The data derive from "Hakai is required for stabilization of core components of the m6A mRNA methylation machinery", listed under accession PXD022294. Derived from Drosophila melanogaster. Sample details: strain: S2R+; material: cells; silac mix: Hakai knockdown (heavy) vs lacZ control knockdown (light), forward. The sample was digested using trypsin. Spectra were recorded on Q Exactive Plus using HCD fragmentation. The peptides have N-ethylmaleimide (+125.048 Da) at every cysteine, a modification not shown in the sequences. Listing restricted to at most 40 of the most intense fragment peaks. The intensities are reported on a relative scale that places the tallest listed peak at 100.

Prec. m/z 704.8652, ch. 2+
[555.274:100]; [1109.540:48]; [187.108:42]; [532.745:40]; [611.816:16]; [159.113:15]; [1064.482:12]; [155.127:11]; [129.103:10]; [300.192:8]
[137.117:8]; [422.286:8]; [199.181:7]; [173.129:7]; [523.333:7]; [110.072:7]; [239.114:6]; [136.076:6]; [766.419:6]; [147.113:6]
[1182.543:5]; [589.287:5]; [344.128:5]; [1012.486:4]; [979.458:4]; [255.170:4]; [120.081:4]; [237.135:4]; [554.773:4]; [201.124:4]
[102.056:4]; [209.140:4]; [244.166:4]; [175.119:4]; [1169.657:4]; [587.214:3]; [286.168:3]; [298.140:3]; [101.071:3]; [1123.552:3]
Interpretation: unknown
Neutral mass: 1407.716 Da